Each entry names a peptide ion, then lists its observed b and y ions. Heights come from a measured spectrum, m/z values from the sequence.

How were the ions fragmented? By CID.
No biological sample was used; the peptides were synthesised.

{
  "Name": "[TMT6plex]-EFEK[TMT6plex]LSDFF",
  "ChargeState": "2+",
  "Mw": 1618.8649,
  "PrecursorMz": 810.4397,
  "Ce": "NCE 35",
  "mass_to_charge": [359.213,496.794,506.281,553.337,596.853,635.324,654.366,727.900,985.556,1114.598,1261.667],
  "intensity": [2,4,1,5,5,4,100,13,3,1,3],
  "ion": ["b1","b4^2","b2","b5^2","b6^2","b3","b7^2","b8^2","y6","y7","y8"]
}

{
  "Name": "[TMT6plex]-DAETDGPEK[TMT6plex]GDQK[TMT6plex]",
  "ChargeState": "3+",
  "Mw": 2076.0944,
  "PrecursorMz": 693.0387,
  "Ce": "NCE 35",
  "mass_to_charge": [338.695,345.197,376.276,416.234,504.334,517.324,545.277,581.845,619.361,630.372,646.325,658.882,676.383,701.367,716.396,729.877,761.352,766.920,787.391,818.373,831.441,851.420,866.960,915.426,1044.468,1316.757],
  "intensity": [6,6,5,3,24,16,8,1,2,4,3,100,9,3,3,2,68,4,31,2,3,3,10,4,4,1],
  "ion": ["y4^2","b1","y1","b2","y2","y5^2","b3","y6^2","y3","y7^2","b4","y8^2","y4","b9^2","y9^2","b10^2","b5","y10^2","b11^2","b6","y11^2","b12^2","y12^2","b7","b8","y8"]
}

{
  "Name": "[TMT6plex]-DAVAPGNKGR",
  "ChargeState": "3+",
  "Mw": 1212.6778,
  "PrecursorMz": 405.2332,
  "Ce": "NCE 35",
  "mass_to_charge": [175.119,232.140,237.643,314.680,345.197,350.198,360.235,416.234,435.251,474.278,491.780,515.303,520.290,531.300,586.340,628.353,699.390],
  "intensity": [13,4,2,100,3,13,6,10,2,7,2,49,5,14,45,26,2],
  "ion": ["y1","y2","y4^2","y6^2","b1","y7^2","y3","b2","y9^2","y4","b8^2","b3","b9^2","y5","b4","y6","y7"]
}

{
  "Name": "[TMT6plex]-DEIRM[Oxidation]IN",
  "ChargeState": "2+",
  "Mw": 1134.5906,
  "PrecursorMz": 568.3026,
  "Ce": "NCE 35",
  "mass_to_charge": [345.197,372.216,445.734,474.240,502.276,587.324,662.365,743.425,791.408],
  "intensity": [50,29,57,86,100,14,57,14,21],
  "ion": ["b1","b4^2","b5^2","b2","b6^2","b3","y5","b4","y6"]
}

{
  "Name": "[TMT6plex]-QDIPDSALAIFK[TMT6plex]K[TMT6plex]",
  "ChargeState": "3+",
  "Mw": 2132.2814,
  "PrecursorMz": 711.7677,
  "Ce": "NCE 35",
  "mass_to_charge": [358.229,376.276,440.805,473.256,497.347,532.865,586.340,589.407,624.926,668.442,683.393,733.534,774.482,798.419,831.024,879.514,880.602,885.452,888.537,956.489,993.686,1064.723,1069.573,1140.610,1177.807,1253.694],
  "intensity": [8,33,12,83,21,17,42,17,8,100,38,21,71,25,54,29,33,4,17,29,17,8,4,8,4,4],
  "ion": ["b1","y1","y3^2","b2","y4^2","y5^2","b3","y6^2","y7^2","y8^2","b4","y2","y10^2","b5","y11^2","b12^2","y3","b6","y12^2","b7","y4","y5","b8","b9","y6","b10"]
}

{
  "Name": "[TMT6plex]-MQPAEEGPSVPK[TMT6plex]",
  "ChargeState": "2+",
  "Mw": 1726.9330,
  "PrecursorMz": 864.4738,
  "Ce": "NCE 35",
  "mass_to_charge": [361.211,376.276,473.328,489.269,572.397,586.322,620.343,657.359,659.429,756.482,786.402,813.503,915.444,942.546,972.466,1071.588,1142.625,1156.551,1239.678,1255.619,1367.737],
  "intensity": [14,7,100,34,5,1,1,7,2,12,21,27,27,9,12,4,2,11,38,40,2],
  "ion": ["b1","y1","y2","b2","y3","b3","y10^2","b4","y4","y5","b5","y6","b6","y7","b7","y8","y9","b9","y10","b10","y11"]
}

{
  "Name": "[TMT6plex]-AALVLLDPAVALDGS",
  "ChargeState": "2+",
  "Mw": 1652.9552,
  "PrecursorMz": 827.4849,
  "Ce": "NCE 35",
  "mass_to_charge": [301.207,372.244,391.182,462.219,485.328,561.288,584.397,632.325,697.481,729.378,810.565,844.405,925.592,957.489,1022.645,1070.573,1093.682,1169.641,1192.750,1263.787,1282.725,1353.762,1376.871],
  "intensity": [2,1,4,16,7,18,32,80,22,38,100,40,53,9,4,21,21,2,58,16,2,2,3],
  "ion": ["b1","b2","y4","y5","b3","y6","b4","y7","b5","y8","b6","y9","b7","y10","b8","y11","b9","y12","b10","b11","y13","y14","b12"]
}

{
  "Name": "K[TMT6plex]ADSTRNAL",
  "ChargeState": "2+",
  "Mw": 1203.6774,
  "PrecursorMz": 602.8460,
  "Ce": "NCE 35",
  "mass_to_charge": [331.185,429.302,444.759,473.283,501.780,537.299,544.329,574.331,631.361,661.363,732.409,776.390,847.427],
  "intensity": [2,8,21,4,15,16,92,3,3,100,3,6,1],
  "ion": ["y6^2","b2","b6^2","y4","b7^2","b8^2","b3","y5","b4","y6","b5","y7","y8"]
}

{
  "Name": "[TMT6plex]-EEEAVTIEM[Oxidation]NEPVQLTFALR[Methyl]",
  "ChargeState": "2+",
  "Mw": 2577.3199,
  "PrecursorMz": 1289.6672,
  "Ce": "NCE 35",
  "mass_to_charge": [359.213,373.256,488.255,520.324,617.298,621.372,688.335,734.456,787.404,789.403,845.945,862.515,888.451,961.583,981.522,1001.535,1058.636,1130.578,1187.678,1277.613,1301.721,1391.656,1448.757,1520.699,1577.799,1690.883,1716.820,1791.931,1844.879,1890.999,1957.963,1962.036],
  "intensity": [1,1,16,4,44,10,60,10,90,3,6,13,49,2,1,39,100,62,23,4,24,12,26,44,56,19,11,54,5,12,6,10],
  "ion": ["b1","y3","b2","y4","b3","y5","b4","y6","b5","y13^2","y14^2","y7","b6","y8","y17^2","b7","y9","b8","y10","b9","y11","b10","y12","b11","y13","y14","b13","y15","b14","y16","b15","y17"]
}

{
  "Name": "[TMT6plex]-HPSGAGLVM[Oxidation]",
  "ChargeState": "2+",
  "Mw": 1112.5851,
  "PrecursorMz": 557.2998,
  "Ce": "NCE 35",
  "mass_to_charge": [425.243,474.777,849.478,948.546],
  "intensity": [67,100,33,33],
  "ion": ["b7^2","b8^2","b7","b8"]
}

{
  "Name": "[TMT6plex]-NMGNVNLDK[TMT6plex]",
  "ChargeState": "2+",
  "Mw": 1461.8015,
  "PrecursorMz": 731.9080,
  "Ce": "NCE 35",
  "mass_to_charge": [344.213,376.276,475.254,491.303,532.275,604.387,646.318,718.430,745.386,817.498,859.429,931.541,972.513,988.562,1087.540,1119.603],
  "intensity": [24,88,14,13,8,10,25,24,15,9,19,7,13,25,100,16],
  "ion": ["b1","y1","b2","y2","b3","y3","b4","y4","b5","y5","b6","y6","b7","y7","b8","y8"]
}

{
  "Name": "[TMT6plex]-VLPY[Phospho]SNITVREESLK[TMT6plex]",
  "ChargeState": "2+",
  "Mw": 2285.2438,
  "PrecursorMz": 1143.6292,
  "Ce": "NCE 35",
  "mass_to_charge": [329.239,376.276,442.323,489.360,539.375,545.327,576.392,705.434,726.894,752.930,782.405,791.416,834.477,855.937,869.437,874.445,899.453,922.971,955.995,979.513,983.480,990.578,1089.646,1096.564,1190.694,1197.612,1296.680,1303.778,1417.821,1452.781,1504.853,1581.824,1710.867,1747.883,1797.899,1844.936,1910.983,1958.020],
  "intensity": [16,26,83,14,2,1,26,15,2,2,4,1,15,4,2,41,2,47,8,97,13,40,42,100,23,3,4,11,11,10,8,14,22,36,2,80,11,23],
  "ion": ["b1","y1","b2","y2","b3","y7^2","y3","y4","b10^2","y11^2","b4","b11^2","y5","b12^2","b5","y12^2","b13^2","y13^2","b14^2","y14^2","b6","y6","y7","b7","y8","b8","b9","y9","y10","b10","y11","b11","b12","y12","b13","y13","b14","y14"]
}